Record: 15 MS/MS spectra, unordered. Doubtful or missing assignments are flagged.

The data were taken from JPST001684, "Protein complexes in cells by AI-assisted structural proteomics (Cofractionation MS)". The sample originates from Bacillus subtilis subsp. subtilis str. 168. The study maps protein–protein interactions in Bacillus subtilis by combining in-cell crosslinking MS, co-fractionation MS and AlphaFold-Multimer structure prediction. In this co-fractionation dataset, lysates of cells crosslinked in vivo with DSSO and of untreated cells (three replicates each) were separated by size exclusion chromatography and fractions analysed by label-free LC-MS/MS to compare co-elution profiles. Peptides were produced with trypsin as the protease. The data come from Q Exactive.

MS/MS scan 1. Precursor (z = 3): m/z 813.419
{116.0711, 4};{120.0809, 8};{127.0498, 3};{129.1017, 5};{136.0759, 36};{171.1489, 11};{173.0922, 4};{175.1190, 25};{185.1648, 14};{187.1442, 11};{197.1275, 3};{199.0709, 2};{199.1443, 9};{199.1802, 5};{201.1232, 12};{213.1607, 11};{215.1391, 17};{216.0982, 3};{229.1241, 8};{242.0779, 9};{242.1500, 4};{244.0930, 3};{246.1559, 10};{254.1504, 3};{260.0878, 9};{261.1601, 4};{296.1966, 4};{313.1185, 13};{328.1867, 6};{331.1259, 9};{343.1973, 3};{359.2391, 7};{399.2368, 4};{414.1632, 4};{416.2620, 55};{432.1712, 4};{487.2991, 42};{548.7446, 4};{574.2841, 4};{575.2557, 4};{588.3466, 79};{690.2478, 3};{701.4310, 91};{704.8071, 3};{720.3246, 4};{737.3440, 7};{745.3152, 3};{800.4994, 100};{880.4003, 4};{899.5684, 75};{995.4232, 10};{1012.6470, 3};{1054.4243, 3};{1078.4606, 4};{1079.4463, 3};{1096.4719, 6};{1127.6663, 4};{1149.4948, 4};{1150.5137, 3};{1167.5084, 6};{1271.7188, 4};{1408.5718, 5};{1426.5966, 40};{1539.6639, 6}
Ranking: {"ITGTSNYE[Methyl]DTAGSDIVVITAGIAR": "85%", "anything else": "15%"}
Matched intensity: 88% | Order taken from the database: I1-T2, G3-N6, G12-S13
Assignments: immonium Y at 136.0759, internal-VV-CO at 171.1489, internal-TA at 173.0922, y1 at 175.1190, internal-IV-CO at 185.1648, a2 at 187.1442, b2-H2O at 197.1275, internal-VV at 199.1443, internal-IV at 213.1607, b2 at 215.1391, internal-AGS at 216.0982, internal-GSD-H2O at 242.0779, internal-AGI at 242.1500, y2 at 246.1559, b3-H2O at 254.1504, internal-GSD at 260.0878, internal-DIV at 328.1867, internal-AGSD at 331.1259, internal-ITAG at 343.1973, y3 at 359.2391, y4-NH3 at 399.2368, y4 at 416.2620, y5 at 487.2991, b6 at 574.2841, y6 at 588.3466, y7 at 701.4310, b7-NH3 at 720.3246, b7 at 737.3440, y8 at 800.4994, b8 at 880.4003, y9 at 899.5684, b9 at 995.4232, y10 at 1012.6470, b10-H2O at 1078.4606, b10-NH3 at 1079.4463, b10 at 1096.4719, y11 at 1127.6663, b11-H2O at 1149.4948, b11 at 1167.5084, y13 at 1271.7188, b14-H2O at 1408.5718, b14 at 1426.5966, b15 at 1539.6639

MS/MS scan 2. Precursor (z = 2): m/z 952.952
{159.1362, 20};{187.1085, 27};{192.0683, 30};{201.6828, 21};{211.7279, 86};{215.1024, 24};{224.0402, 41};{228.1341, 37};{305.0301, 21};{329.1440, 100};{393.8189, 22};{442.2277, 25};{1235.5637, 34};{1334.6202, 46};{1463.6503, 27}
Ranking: {"AE[Methyl]NLEVSDEEVDAELTK": "40%", "anything else": "60%"}
Assignments: a2 at 187.1085, b2 at 215.1024, internal-NL at 228.1341, b3 at 329.1440, b4 at 442.2277, y11 at 1235.5637, y12 at 1334.6202, y13 at 1463.6503

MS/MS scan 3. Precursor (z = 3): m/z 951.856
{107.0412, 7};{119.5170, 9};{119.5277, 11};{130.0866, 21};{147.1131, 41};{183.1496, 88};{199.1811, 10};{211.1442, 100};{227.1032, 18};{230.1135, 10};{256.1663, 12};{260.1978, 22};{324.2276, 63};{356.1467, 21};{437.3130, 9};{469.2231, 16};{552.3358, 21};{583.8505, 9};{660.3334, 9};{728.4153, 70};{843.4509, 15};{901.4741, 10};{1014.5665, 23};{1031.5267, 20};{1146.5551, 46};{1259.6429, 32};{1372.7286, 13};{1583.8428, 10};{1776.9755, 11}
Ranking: unidentified

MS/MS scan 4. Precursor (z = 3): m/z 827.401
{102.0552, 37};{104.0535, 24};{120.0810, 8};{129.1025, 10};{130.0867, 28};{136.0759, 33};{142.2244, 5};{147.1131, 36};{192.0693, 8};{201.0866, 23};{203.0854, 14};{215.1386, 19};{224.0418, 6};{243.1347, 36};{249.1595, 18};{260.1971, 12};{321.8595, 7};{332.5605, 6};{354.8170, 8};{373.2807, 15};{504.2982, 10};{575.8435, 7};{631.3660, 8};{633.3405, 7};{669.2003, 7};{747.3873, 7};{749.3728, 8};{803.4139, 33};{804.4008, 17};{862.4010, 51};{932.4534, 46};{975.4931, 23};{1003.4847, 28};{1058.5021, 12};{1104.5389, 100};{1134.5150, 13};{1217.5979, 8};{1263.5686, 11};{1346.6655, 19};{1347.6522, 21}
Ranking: {"RYLAENN[Deamidated]IEIEMAEGDEELLK": "90%", "RYLAEN[Deamidated]NIEIEMAEGDEELLK": "10%"}
Matched intensity: 83% | Order taken from the database: R1-A4, G15-D16
Assignments (best match): immonium E at 102.0552, immonium M at 104.0535, y1-H2O at 129.1025, y1-NH3 at 130.0867, immonium Y at 136.0759, y1 at 147.1131, internal-AE at 201.0866, internal-MA at 203.0854, internal-IE-CO at 215.1386, internal-IE at 243.1347, y2 at 260.1971, y3 at 373.2807, b4 at 504.2982, y5 at 631.3660, b5 at 633.3405, b6 at 747.3873, y7 at 803.4139, b7 at 862.4010, y8 at 932.4534, b8 at 975.4931, y9 at 1003.4847, b9 at 1104.5389, y10 at 1134.5150, b10 at 1217.5979, y11 at 1263.5686, b11 at 1346.6655

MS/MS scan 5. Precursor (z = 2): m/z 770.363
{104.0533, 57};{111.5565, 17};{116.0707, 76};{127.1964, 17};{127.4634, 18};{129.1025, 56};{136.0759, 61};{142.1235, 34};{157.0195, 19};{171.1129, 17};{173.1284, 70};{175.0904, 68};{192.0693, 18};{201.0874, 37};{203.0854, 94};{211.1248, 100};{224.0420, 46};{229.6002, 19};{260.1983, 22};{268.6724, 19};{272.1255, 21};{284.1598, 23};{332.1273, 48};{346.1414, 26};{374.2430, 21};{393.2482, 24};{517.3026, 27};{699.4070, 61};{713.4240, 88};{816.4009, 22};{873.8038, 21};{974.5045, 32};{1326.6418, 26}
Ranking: {"MAEAYNM[Oxidation]PVE[Methyl]NIK": "90%"}
Matched intensity: 46% | Order taken from the database: M1-A2, A4-Y5, N6-M7, P8-V9, I12-K13
Assignments: immonium M at 104.0533, y1-H2O at 129.1025, immonium Y at 136.0759, a2 at 175.0904, b2 at 203.0854, y2 at 260.1983, internal-AEA at 272.1255, b3 at 332.1273, y3 at 374.2430, y4 at 517.3026, y6 at 713.4240, y8 at 974.5045

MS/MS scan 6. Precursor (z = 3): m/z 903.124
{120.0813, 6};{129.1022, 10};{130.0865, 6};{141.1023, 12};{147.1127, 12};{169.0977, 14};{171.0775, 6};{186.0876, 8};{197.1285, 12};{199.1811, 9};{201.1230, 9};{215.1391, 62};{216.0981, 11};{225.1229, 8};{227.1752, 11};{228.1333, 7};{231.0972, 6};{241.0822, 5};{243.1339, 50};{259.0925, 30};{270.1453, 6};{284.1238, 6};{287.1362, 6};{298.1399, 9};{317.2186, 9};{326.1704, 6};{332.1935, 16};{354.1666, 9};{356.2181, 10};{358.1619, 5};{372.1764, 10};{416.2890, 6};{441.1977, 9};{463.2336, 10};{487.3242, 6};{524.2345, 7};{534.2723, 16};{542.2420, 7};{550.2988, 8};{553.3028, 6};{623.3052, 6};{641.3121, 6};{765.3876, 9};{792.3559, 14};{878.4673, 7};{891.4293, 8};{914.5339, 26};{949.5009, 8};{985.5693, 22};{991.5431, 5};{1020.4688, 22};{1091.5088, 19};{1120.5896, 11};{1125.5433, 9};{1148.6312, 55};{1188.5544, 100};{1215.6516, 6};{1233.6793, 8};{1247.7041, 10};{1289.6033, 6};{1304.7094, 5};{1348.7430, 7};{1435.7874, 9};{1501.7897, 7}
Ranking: unidentified

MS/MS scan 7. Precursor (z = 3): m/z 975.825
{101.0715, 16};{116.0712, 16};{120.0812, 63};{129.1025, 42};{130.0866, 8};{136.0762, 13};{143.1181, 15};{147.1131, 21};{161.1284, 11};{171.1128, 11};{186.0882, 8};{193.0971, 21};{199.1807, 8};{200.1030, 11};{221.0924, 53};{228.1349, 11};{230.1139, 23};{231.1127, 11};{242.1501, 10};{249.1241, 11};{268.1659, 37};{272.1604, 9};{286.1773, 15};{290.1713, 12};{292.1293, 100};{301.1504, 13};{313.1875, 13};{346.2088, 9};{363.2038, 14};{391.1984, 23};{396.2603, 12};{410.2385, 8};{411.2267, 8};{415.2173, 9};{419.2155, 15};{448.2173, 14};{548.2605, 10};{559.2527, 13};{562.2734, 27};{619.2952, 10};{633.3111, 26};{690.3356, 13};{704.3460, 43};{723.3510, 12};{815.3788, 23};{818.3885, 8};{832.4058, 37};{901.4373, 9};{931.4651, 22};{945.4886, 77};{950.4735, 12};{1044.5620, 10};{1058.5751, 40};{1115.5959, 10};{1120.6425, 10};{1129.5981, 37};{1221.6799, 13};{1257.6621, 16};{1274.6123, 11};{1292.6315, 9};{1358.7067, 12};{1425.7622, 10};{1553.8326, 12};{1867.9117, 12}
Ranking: {"GYAVGQFNLNNLEFTQAILQAAE[Methyl]EE[Methyl]K": "75%", "GYAVGQFNLNNLEFTQAILQAAEE[Methyl]E[Methyl]K": "10%"}
Assignments (best match): immonium Q at 101.0715, immonium F at 120.0812, y1-H2O at 129.1025, y1-NH3 at 130.0866, immonium Y at 136.0762, internal-AV-CO at 143.1181, y1 at 147.1131, internal-AV at 171.1128, internal-GQ at 186.0882, a2 at 193.0971, internal-QA at 200.1030, b2 at 221.0924, internal-NL at 228.1349, internal-TQ at 230.1139, internal-FT-H2O at 231.1127, internal-LQ at 242.1501, internal-FT at 249.1241, y2-H2O at 272.1604, y2 at 290.1713, b3 at 292.1293, internal-TQA at 301.1504, internal-QAI at 313.1875, a4 at 363.2038, b4 at 391.1984, y3 at 419.2155, b5 at 448.2173, b6-NH3 at 559.2527, y4 at 562.2734, y5 at 633.3111, y6 at 704.3460, b7 at 723.3510, y7-NH3 at 815.3788, y7 at 832.4058, y8 at 945.4886, b9 at 950.4735, y9 at 1058.5751, y11 at 1257.6621, b12-NH3 at 1274.6123, y12 at 1358.7067, b17 at 1867.9117

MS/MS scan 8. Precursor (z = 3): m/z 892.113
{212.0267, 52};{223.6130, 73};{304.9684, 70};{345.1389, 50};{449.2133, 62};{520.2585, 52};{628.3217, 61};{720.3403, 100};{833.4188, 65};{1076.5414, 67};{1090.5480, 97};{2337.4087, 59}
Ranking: {"ESIAQVAAISAADEEVGSLIAEAME[Methyl]R": "35%", "anything else": "65%"}
Assignments: internal-SAAD at 345.1389, y3 at 449.2133, y4 at 520.2585, b6 at 628.3217, y6 at 720.3403, y7 at 833.4188, y10 at 1090.5480

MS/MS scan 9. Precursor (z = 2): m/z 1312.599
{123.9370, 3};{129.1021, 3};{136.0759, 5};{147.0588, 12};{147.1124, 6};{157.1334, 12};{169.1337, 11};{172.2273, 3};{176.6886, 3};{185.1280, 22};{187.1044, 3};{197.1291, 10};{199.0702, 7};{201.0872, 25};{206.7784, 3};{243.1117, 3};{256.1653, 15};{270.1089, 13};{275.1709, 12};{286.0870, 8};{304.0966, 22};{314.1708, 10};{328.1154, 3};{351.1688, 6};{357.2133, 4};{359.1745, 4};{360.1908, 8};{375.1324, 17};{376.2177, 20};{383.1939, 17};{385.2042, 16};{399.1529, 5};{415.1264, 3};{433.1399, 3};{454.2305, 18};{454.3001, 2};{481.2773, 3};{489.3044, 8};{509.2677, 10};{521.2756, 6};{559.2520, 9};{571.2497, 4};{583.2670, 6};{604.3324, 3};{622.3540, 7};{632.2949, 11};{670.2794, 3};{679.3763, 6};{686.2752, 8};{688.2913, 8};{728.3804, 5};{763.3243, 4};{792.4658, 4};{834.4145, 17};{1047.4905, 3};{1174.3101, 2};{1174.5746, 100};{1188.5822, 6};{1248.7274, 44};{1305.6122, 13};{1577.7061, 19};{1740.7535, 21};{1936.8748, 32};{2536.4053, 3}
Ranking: {"ALAEC[+71.0371]EPVYE[+14.0157]EMPGWTEDITGAK": "20%", "ALAEC[+71.0371]EPVYEE[+14.0157]MPGWTEDITGAK": "20%", "anything else": "60%"}
Assignments (best match): y1-H2O at 129.1021, immonium Y at 136.0759, y1 at 147.1124, a2 at 157.1334, internal-PV-CO at 169.1337, b2 at 185.1280, internal-PV at 197.1291, internal-AE at 201.0872, b3 at 256.1653, y3 at 275.1709, internal-EC[+71.0371]-H2O at 286.0870, internal-EC[+71.0371] at 304.0966, internal-LAE at 314.1708, a4 at 357.2133, internal-PVY at 360.1908, internal-AEC[+71.0371] at 375.1324, y4 at 376.2177, b4 at 385.2042, internal-EC[+71.0371]E-H2O at 415.1264, internal-EC[+71.0371]E at 433.1399, y5 at 489.3044, b5 at 559.2520, internal-PGWTE at 571.2497, y6 at 604.3324, internal-PVYE[+14.0157]E at 632.2949, b6-H2O at 670.2794, internal-PGWTED at 686.2752, b6 at 688.2913, y8 at 834.4145, b9 at 1047.4905, y11 at 1174.5746, y12 at 1305.6122, y14 at 1577.7061, y15 at 1740.7535, y17 at 1936.8748

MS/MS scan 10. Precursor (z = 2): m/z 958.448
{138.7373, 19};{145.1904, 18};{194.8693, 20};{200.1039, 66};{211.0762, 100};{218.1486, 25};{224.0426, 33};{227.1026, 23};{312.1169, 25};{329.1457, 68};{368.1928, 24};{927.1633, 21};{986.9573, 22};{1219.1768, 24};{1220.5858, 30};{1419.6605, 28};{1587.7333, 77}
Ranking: {"QAEPAAQEVSEEAQSE[Methyl]AK": "10%", "QAEPAAQEVSEE[Methyl]AQSEAK": "10%", "QAEPAAQE[Methyl]VSEEAQSEAK": "10%", "QAEPAAQEVSE[Methyl]EAQSEAK": "10%", "anything else": "60%"}
Assignments (best match): b2 at 200.1039, y2 at 218.1486, internal-EP at 227.1026, b3-NH3 at 312.1169, b3 at 329.1457, internal-PAAQ at 368.1928, y11 at 1220.5858, y13 at 1419.6605, y15 at 1587.7333

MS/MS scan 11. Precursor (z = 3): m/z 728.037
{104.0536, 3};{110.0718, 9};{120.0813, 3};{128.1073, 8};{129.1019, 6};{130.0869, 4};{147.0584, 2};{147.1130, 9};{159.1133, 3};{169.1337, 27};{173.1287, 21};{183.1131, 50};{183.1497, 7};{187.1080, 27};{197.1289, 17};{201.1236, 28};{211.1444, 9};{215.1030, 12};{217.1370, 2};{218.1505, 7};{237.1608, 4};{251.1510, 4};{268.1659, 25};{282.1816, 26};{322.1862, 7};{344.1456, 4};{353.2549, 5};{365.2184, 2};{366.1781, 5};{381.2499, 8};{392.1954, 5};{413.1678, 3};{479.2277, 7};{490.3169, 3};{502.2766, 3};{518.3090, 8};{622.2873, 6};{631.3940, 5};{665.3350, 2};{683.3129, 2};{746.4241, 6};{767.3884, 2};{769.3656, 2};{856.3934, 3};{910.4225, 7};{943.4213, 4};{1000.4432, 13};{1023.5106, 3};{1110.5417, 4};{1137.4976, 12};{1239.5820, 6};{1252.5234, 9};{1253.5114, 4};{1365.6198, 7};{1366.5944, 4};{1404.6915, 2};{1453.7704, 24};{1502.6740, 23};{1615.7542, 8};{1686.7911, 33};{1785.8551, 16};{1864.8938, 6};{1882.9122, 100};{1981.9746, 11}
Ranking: {"VTVPVAIHLDHGSSFE[+14.0157]SC[+71.0371]AK": "40%", "anything else": "60%"}
Assignments: immonium H at 110.0718, immonium F at 120.0813, y1-H2O at 129.1019, y1-NH3 at 130.0869, y1 at 147.1130, internal-VP-CO at 169.1337, a2 at 173.1287, b2-H2O at 183.1131, internal-VP at 197.1289, b2 at 201.1236, y2 at 218.1505, internal-IH at 251.1510, internal-PVA at 268.1659, b3-H2O at 282.1816, internal-AIH at 322.1862, internal-HLD at 366.1781, internal-PVAI at 381.2499, y3 at 392.1954, y4 at 479.2277, internal-PVAIH at 518.3090, y5 at 622.2873, internal-PVAIHL at 631.3940, y12++ at 683.3129, y6 at 769.3656, y7 at 856.3934, y8 at 943.4213, y9 at 1000.4432, y10 at 1137.4976, y11 at 1252.5234, y12 at 1365.6198, y13 at 1502.6740, y14 at 1615.7542, y15 at 1686.7911, y16 at 1785.8551, y17-H2O at 1864.8938, y17 at 1882.9122, y18 at 1981.9746

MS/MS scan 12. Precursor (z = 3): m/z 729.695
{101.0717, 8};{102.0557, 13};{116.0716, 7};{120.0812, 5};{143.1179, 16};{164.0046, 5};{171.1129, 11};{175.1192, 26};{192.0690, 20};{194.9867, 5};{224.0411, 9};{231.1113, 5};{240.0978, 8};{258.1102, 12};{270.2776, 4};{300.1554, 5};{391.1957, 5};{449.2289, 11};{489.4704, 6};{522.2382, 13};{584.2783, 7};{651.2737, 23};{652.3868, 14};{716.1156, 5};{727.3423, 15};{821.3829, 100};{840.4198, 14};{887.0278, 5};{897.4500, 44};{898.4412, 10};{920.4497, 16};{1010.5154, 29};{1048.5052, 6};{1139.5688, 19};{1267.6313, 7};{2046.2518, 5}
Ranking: {"RPNTDE[Methyl]LGLEQVGIEMTDR": "85%", "anything else": "15%"}
Matched intensity: 80% | Order taken from the database: R1-D5, G13-I14, T17-D18
Assignments: immonium Q at 101.0717, immonium E at 102.0557, internal-LG-CO at 143.1179, internal-LG at 171.1129, y1 at 175.1192, internal-EQ-H2O at 240.0978, internal-EQ at 258.1102, internal-GLE at 300.1554, y3 at 391.1957, b8++ at 449.2289, y4 at 522.2382, b5 at 584.2783, y5 at 651.2737, b6 at 727.3423, y7 at 821.3829, b7 at 840.4198, b8 at 897.4500, y8 at 920.4497, b9 at 1010.5154, y9 at 1048.5052, b10 at 1139.5688, b11 at 1267.6313

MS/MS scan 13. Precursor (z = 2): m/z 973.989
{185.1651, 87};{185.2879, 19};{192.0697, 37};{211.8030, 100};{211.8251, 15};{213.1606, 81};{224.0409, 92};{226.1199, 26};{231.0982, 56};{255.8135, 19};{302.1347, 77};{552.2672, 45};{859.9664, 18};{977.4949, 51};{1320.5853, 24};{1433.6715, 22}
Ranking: {"LVTEALDNNPQSIE[Methyl]DFK": "25%", "LVTEALDNNPQSIED[Methyl]FK": "15%", "anything else": "60%"}
Assignments (best match): a2 at 185.1651, b2 at 213.1606, internal-PQ at 226.1199, internal-TE at 231.0982, internal-TEA at 302.1347, y4 at 552.2672, y8 at 977.4949, y11 at 1320.5853, y12 at 1433.6715

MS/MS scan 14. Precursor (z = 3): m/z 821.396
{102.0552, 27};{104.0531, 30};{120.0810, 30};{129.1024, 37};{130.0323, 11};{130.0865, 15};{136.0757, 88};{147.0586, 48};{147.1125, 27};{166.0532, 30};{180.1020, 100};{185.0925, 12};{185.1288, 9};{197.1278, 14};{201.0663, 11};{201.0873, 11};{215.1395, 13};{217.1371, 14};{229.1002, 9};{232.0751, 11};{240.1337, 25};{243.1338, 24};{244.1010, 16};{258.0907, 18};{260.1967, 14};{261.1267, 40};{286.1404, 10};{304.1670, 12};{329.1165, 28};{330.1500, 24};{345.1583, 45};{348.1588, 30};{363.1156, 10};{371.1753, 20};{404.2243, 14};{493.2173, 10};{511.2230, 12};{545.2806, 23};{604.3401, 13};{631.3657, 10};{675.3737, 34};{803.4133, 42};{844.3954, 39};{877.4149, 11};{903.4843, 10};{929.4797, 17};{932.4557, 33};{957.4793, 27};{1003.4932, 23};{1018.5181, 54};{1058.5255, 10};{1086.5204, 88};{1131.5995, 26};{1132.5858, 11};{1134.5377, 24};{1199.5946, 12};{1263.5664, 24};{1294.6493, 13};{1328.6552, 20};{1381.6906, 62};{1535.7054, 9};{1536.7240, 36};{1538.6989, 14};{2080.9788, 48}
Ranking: {"RYLAEN[Ammonia-loss]NIEIEMAEGDEELLK": "35%", "RYLAENN[Ammonia-loss]IEIEMAEGDEELLK": "35%", "anything else": "30%"}
Assignments (best match): immonium E at 102.0552, immonium M at 104.0531, y1-H2O at 129.1024, y1-NH3 at 130.0865, immonium Y at 136.0757, y1 at 147.1125, y2 at 260.1967, y5 at 631.3657, y7 at 803.4133, b7 at 844.3954, a8 at 929.4797, y8 at 932.4557, b8 at 957.4793, y9 at 1003.4932, a9 at 1058.5255, b9 at 1086.5204, y10 at 1134.5377, b10 at 1199.5946, y11 at 1263.5664, b11 at 1328.6552

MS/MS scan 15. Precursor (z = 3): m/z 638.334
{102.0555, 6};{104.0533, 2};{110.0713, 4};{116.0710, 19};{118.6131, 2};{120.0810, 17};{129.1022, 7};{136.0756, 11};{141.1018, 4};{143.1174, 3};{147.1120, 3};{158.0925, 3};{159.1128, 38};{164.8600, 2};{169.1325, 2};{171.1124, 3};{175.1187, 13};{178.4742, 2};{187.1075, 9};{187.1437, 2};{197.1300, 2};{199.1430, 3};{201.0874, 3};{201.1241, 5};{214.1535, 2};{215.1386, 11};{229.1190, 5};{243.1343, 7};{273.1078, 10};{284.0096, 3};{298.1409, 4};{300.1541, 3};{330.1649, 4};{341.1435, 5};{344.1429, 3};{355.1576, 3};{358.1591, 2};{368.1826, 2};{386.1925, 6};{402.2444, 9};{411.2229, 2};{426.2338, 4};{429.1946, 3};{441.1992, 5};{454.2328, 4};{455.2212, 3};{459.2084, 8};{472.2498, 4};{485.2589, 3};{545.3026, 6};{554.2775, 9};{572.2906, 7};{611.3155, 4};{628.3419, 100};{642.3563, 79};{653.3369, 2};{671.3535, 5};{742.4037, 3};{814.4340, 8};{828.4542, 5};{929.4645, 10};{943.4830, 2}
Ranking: {"SVE[Methyl]ELVADLDSVPE[Methyl]NIR": "55%", "SVEE[Methyl]LVADLDSVPE[Methyl]NIR": "15%", "SVE[Methyl]ELVAD[Methyl]LDSVPENIR": "5%", "SVE[Methyl]ELVADLD[Methyl]SVPENIR": "5%", "anything else": "20%"}
Assignments (best match): immonium E at 102.0555, internal-VA-CO at 143.1174, y1-NH3 at 158.0925, a2 at 159.1128, internal-VP-CO at 169.1325, internal-VA at 171.1124, y1 at 175.1187, b2 at 187.1075, internal-VP at 197.1300, internal-DL-CO at 201.1241, internal-VE[Methyl]-CO at 215.1386, internal-DL at 229.1190, internal-VE[Methyl] at 243.1343, internal-E[Methyl]E at 273.1078, internal-ADL at 300.1541, b3 at 330.1649, internal-DLD at 344.1429, internal-E[Methyl]EL-H2O at 368.1826, internal-E[Methyl]EL at 386.1925, y3 at 402.2444, b4-H2O at 441.1992, b4 at 459.2084, y8++ at 472.2498, internal-VE[Methyl]EL at 485.2589, y4 at 545.3026, b5-H2O at 554.2775, b5 at 572.2906, y5 at 642.3563, b6 at 671.3535, b7 at 742.4037, y7 at 828.4542, y8 at 943.4830